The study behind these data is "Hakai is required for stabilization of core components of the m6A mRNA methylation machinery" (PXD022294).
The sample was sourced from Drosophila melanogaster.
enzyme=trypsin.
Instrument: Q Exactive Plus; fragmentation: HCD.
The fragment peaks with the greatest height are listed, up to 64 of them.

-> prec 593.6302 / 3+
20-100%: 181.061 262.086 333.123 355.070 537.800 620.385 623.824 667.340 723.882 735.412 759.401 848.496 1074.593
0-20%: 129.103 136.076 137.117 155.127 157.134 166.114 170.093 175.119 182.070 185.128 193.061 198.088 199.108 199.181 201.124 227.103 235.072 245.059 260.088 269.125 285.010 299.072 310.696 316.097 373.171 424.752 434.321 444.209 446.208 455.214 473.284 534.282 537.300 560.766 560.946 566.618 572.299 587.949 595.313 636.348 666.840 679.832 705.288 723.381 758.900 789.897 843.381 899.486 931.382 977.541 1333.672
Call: NM[+15.9949]ALSGDPELDGEIR[+10.0083]K[+8.0142] (confidence 99%)
PTMs: oxidation on M2, a heavy SILAC label on R15 and a heavy SILAC label on K16 | Molecular formula: C60[13C]12H121N15[15N]6O28S | Calculated monoisotopic mass: 1777.8635 Da | Precursor mass error: +2.9 ppm | Bonds covered: 12 of 15 | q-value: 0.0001 | Source protein: AT28824p (Pgm2a, Q86NU8) | Location: 33-48 | Species: Drosophila melanogaster | Precursor neutral mass: 1777.869 Da
Peak assignments:
137.117  y1-H2O
155.127  y1
157.134  internal AL-CO
185.128  internal AL
198.088  b2-CH4SO
199.108  internal PE-CO
201.124  internal LS
227.103  internal PE
245.059  b2-NH3
260.088  internal SGD
262.086  b2
269.125  b3-CH4SO
310.696  y5²⁺
316.097  b3-NH3
333.123  b3
373.171  internal LSGD
424.752  y7²⁺
434.321  y3
446.208  b4
455.214  internal DPEL
537.800  y9²⁺
572.299  precursor-CH4SO³⁺
587.949  precursor-NH3³⁺
595.313  y10²⁺
620.385  y5
623.824  y11²⁺
667.340  y12²⁺
705.288  b7
723.882  y13²⁺
735.412  y6
759.401  y14²⁺
848.496  y7
931.382  b9
977.541  y8
1074.593  y9
1333.672  y12